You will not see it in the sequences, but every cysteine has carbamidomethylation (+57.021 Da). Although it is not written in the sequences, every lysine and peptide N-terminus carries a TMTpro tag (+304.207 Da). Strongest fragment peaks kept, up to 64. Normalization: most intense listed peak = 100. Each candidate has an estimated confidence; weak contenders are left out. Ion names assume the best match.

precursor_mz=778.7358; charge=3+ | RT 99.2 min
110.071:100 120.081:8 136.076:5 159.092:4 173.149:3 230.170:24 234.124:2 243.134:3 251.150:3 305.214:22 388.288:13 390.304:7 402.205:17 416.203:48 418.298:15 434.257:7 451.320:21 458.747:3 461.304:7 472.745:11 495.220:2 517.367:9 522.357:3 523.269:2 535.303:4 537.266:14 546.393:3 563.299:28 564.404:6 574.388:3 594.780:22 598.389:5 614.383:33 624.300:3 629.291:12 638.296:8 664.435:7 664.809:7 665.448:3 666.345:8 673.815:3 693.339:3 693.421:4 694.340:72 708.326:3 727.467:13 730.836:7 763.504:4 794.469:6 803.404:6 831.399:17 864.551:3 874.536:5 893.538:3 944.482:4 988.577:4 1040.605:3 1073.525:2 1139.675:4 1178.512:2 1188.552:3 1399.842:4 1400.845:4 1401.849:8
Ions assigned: imm. H at 110.071; b3 at 694.340; b4(2+) at 416.203; y2 at 614.383; b2 at 563.299; cleaved tag at 305.214; b7(2+) at 594.780; b4 at 831.399; b6(2+) at 537.266; y3 at 727.467; b8-H2O(2+) at 629.291; b5(2+) at 472.745; b8(2+) at 638.296; a3 at 666.345; imm. F at 120.081; b1 at 434.257; b9-H2O(2+) at 664.809; b10(2+) at 730.836; a4 at 803.404; y4 at 874.536; imm. Y at 136.076; y5 at 988.577; b5 at 944.482; a2 at 535.303; internal HL at 251.150; internal IK at 546.393; b9(2+) at 673.815; internal LE at 243.134; b7 at 1188.552; internal HLED at 495.220; b6 at 1073.525
Top hit: EEMHLEDSANFIKY [0.99]
Modifications: only the fixed ones; Formula: C92[13C]14H162N20[15N]4O32S; Precursor error: -0.1 ppm; Matched intensity: 70%; Backbone bonds with an ion: 12 of 13; Source protein: Sarcoplasmic/endoplasmic reticulum calcium ATPase 2 (ATP2A2, P16615); Organism: Homo sapiens; Measured neutral mass: 2333.186 Da

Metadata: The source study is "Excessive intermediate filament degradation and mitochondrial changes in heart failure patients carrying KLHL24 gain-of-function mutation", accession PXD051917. Species sampled: Homo sapiens. Proteins were proteolysed with trypsin. Mass spectrometer Orbitrap Exploris 480, fragmentation HCD.